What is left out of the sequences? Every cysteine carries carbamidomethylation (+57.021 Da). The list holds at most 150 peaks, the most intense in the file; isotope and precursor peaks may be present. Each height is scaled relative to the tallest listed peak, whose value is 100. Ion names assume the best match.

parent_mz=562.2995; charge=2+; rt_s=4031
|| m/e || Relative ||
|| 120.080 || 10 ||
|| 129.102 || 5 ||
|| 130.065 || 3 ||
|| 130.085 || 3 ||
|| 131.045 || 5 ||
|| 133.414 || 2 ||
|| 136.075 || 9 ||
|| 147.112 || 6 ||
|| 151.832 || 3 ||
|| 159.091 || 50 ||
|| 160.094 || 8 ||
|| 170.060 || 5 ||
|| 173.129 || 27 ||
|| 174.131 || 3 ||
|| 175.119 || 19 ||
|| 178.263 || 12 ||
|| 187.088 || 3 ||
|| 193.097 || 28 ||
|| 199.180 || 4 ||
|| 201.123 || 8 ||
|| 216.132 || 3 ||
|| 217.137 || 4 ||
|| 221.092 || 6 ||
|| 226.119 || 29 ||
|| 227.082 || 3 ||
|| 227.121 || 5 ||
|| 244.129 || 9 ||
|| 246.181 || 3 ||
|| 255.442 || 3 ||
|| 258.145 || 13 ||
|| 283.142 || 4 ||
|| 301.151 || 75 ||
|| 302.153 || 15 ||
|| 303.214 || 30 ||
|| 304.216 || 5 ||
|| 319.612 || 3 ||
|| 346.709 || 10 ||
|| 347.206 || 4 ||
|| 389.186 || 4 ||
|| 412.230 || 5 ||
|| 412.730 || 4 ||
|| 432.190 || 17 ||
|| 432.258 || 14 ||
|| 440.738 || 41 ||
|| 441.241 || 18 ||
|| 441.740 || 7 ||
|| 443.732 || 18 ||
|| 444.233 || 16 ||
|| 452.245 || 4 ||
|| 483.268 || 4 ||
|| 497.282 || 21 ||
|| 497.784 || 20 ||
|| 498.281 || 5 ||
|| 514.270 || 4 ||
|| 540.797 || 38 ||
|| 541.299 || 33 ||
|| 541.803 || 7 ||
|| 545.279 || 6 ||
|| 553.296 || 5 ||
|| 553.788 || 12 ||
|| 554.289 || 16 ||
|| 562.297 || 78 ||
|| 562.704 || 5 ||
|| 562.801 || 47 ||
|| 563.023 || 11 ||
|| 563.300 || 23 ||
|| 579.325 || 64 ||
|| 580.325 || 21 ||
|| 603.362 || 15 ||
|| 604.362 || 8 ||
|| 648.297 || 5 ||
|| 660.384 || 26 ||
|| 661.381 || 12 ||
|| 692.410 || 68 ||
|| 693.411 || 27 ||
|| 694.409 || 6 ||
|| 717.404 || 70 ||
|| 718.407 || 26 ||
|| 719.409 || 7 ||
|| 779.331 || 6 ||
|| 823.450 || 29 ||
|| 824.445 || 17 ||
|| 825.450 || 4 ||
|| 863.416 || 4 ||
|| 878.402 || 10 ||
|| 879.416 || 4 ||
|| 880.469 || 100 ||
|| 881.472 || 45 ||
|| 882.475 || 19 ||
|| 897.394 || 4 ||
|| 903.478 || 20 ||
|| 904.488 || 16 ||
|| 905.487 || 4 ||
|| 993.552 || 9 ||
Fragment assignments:
175.119  y1 +R
303.214  y2 +K
432.258  y3 +E
579.325  y4 +F
692.410  y5 +I
346.709  y5++
823.450  y6 +M
412.230  y6++
880.469  y7 +G
440.738  y7++
993.552  y8 +L
497.282  y8++
131.045  b1 +[Carbamyl]-S
244.129  b2 +L
301.151  b3 +G
432.190  b4 +M
545.279  b5 +I
226.119  b2-H2O
283.142  b3-H2O
216.132  a2
553.296  prec-H2O++
553.788  prec-NH3++
562.297  prec++
258.145  EK internal
302.153  LGM internal
120.080  Imm-F
227.121  b2-H2O M+1
304.216  y2 M+1
412.730  y6++ M+1
441.241  y7++ M+1
441.740  y7++ M+2
497.784  y8++ M+1
498.281  y8++ M+2
554.289  prec-NH3++ M+1
562.801  prec++ M+1
563.300  prec++ M+2
580.325  y4 M+1
693.411  y5 M+1
694.409  y5 M+2
881.472  y7 M+1
882.475  y7 M+2
Peptide matches:
#1 [Carbamyl]-SLGMIFEKR - high, 90%
Modified residues: carbamylation on the N-terminus
Theoretical neutral mass: 1122.5856 Da
Precursor error: -1.0 ppm
Share of listed intensity explained: 61%
Cleavages seen: 8 of 8
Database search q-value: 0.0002
Measured neutral mass: 1122.584 Da
Order taken from the database: none

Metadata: Sample origin: Mus musculus. The sample: material: liver; time: adult; extract: 80S ribosome (monosome) proteins. The enzyme used for digestion was trypsin. Measured on Orbitrap Fusion Lumos (HCD).